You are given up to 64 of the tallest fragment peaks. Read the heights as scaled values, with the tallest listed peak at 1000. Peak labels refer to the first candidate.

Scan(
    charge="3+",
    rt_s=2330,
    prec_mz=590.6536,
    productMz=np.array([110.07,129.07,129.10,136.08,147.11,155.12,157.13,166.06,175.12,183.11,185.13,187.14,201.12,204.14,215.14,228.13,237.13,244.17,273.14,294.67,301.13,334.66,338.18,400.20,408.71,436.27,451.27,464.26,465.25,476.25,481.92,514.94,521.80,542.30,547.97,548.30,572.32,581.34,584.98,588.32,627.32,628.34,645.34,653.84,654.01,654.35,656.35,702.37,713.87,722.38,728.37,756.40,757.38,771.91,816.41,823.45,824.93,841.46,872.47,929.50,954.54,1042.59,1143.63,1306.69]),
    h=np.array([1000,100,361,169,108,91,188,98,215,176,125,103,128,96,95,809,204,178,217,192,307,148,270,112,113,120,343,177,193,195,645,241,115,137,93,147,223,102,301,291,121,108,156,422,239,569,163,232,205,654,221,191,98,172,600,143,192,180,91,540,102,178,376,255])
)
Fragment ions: 175.12 = y1 | 338.18 = y2 | 451.27 = y3 | 588.32 = y4 | 294.67 = y4++ | 702.37 = y5 | 816.41 = y6 | 408.71 = y6++ | 929.50 = y7 | 465.25 = y7++ | 1042.59 = y8 | 521.80 = y8++ | 1143.63 = y9 | 572.32 = y9++ | 1306.69 = y10 | 653.84 = y10++ | 722.38 = y11++ | 771.91 = y12++ | 514.94 = y12+++ | 547.97 = y13+++ | 129.07 = b2 | 228.13 = b3 | 464.26 = b5 | 627.32 = b6 | 728.37 = b7 | 841.46 = b8 | 954.54 = b9 | 400.20 = y6-NH3++ | 713.87 = y11-NH3++ | 823.45 = b8-H2O | 436.27 = a5 | 584.98 = precursor-NH3+++ | 187.14 = int TI-CO | 215.14 = int TI | 273.14 = int HY-CO | 301.13 = int HY | 110.07 = imm. H | 136.08 = imm. Y | 548.30 = y13+++ M+1
Putative peptide: GAVVHYTILNNHIYR
Estimated probability: 0.99
Close rivals: none in contention
PTMs: none
Precursor error: +1.0 ppm
Cleavages seen: 13 of 14
Source protein: Protein O-glucosyltransferase 3 (Poglut3, G5E897)
Taxon: Mus musculus
Order not fixed by the main ion series: G1-A2

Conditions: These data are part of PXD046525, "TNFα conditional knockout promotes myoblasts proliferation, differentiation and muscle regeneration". organism=Mus musculus. Proteins were cut into peptides with trypsin. Precursors were fragmented using HCD; instrument: Orbitrap Exploris 480.